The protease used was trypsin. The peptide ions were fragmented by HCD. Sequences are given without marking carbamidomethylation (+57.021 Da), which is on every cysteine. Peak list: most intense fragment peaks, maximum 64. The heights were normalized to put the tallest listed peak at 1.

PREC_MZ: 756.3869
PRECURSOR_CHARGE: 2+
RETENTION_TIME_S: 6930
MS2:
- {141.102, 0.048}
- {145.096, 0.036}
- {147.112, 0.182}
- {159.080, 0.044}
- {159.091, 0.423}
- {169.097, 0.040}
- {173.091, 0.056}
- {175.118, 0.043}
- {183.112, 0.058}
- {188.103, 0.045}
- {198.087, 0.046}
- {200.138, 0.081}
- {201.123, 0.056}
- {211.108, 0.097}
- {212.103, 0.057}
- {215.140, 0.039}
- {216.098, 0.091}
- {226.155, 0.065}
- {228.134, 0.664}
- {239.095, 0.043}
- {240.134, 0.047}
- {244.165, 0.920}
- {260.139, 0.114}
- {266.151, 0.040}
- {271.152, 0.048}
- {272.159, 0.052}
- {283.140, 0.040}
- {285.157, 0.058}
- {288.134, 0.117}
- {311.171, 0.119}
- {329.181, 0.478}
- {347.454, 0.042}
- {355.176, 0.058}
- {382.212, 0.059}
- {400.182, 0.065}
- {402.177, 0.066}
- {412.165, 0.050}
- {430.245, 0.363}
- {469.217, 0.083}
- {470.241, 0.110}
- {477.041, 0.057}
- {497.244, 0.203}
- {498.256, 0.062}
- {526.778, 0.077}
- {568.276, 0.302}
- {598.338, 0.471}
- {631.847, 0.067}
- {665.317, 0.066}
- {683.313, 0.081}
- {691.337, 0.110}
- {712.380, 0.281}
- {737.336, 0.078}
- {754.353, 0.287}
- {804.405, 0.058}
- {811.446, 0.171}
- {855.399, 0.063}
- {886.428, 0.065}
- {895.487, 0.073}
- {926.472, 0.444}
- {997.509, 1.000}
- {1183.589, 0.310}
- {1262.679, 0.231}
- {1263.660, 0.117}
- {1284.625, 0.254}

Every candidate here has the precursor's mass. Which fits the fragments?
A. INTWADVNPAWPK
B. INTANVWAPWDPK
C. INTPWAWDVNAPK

Best fit: A
Matches (b and y ions) = 12 for A, 6 for B and 6 for C.

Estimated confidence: near certain, 99%
Peaks accounted for: 141.102 = PA-CO internal; 147.112 = y1; 159.091 = Imm-W; 169.097 = PA internal; 188.103 = NT-CO internal; 198.087 = NT-H2O internal; 200.138 = a2; 211.108 = b2-NH3; 212.103 = NP internal; 216.098 = NT internal; 226.155 = y2-H2O; 228.134 = b2; 244.165 = y2; 260.139 = TW-CO internal; 283.140 = NPA internal; 288.134 = TW internal; 311.171 = b3-H2O; 329.181 = b3; 355.176 = PAW internal; 382.212 = VNPA internal; 400.182 = ADVN internal; 402.177 = NTW internal; 430.245 = y3; 469.217 = NPAW internal; 598.338 = y5; 683.313 = b6-H2O; 712.380 = y6; 811.446 = y7; 926.472 = y8; 997.509 = y9; 1183.589 = y10; 1284.625 = y11